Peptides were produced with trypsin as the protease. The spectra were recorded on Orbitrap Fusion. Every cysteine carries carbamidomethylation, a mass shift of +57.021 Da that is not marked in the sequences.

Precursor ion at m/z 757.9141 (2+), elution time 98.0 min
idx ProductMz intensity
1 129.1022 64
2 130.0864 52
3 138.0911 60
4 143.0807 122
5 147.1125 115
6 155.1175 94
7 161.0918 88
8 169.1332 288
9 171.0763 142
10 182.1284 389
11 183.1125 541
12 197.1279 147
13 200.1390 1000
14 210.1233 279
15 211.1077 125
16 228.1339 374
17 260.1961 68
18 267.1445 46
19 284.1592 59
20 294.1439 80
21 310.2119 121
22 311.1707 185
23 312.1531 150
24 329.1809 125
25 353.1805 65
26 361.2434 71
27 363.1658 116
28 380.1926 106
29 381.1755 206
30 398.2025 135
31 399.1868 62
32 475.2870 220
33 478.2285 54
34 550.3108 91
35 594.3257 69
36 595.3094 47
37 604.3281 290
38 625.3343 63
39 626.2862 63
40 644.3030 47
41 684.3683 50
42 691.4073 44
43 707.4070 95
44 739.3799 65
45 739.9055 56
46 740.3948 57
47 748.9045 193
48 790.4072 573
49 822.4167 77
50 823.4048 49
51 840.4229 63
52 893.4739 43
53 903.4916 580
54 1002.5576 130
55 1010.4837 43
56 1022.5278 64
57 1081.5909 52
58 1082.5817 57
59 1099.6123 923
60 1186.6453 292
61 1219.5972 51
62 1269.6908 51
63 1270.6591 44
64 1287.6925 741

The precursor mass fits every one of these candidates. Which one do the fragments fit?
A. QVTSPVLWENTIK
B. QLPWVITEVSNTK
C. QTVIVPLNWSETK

Answer: A, QVTSPVLWENTIK. Per candidate, the matched b and y ions number 14 for A, 1 for B and 3 for C.

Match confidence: very high, 99%
Peaks accounted for: 147.11 -> y1, 260.20 -> y2, 361.24 -> y3, 475.29 -> y4, 604.33 -> y5, 790.41 -> y6, 903.49 -> y7, 1002.56 -> y8, 1099.61 -> y9, 550.31 -> y9++, 1186.65 -> y10, 1287.69 -> y11, 228.13 -> b2, 329.18 -> b3, 129.10 -> y1-H2O, 130.09 -> y1-NH3, 1082.58 -> y9-NH3, 1269.69 -> y11-H2O, 1270.66 -> y11-NH3, 210.12 -> b2-H2O, 211.11 -> b2-NH3, 311.17 -> b3-H2O, 312.15 -> b3-NH3, 398.20 -> b4-H2O, 399.19 -> b4-NH3, 594.33 -> b6-H2O, 595.31 -> b6-NH3, 707.41 -> b7-H2O, 1022.53 -> b9-H2O, 200.14 -> a2, 748.90 -> prec-H2O++, 169.13 -> int PV-CO, 197.13 -> int PV, 284.16 -> int SPV, 310.21 -> int PVL, 625.33 -> int PVLWE, 739.38 -> int PVLWEN